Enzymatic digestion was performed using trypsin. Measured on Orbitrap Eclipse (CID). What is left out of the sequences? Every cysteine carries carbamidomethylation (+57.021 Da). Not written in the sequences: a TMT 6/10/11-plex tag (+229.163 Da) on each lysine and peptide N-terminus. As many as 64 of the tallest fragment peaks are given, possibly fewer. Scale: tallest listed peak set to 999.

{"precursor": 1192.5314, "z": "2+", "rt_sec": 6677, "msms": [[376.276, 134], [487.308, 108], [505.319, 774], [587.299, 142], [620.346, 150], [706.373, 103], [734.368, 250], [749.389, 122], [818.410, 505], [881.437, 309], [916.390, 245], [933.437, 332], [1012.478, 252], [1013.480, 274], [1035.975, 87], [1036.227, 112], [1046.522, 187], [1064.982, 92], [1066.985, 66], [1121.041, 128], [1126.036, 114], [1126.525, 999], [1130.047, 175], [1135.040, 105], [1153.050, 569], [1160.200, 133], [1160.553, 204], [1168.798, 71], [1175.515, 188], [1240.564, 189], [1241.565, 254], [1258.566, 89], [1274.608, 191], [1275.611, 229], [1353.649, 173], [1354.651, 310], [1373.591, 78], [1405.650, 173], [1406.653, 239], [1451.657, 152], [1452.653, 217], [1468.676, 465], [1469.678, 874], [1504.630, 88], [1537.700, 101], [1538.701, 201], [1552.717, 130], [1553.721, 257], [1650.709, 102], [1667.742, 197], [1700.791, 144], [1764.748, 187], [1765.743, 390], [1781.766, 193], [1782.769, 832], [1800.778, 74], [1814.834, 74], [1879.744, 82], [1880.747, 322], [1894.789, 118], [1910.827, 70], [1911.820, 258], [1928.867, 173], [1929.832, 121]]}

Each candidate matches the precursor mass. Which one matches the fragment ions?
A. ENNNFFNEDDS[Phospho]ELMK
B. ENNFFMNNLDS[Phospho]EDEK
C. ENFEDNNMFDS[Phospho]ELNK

B, i.e. ENNFFMNNLDS[Phospho]EDEK. b and y ions that find a matching peak: 3 for A, 16 for B and 3 for C.

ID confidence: secure, 99%
Assignments:
y1 376.276
y2-18 487.308
y2 505.319
b3 587.299
y3 620.346
a4 706.373
b4 734.368
y4 749.389
y5-98 818.410
b5 881.437
y5 916.390
y6-98 933.437
b6 1012.478
b6 13C 1013.480
y7-98 1046.522
b7 1126.525
b8 1240.564
b8 13C 1241.565
y9-98 1274.608
y9-98 13C 1275.611
b9 1353.649
y10-98 1405.650
y10-98 13C 1406.653
b10-17 1451.657
b10-17 13C 1452.653
b10 1468.676
b11-98 1537.700
y11-98 1552.717
y11 1650.709
b13-98 1781.766
b13 1879.744
y13-17 1894.789
b14-98 1910.827
y13 1911.820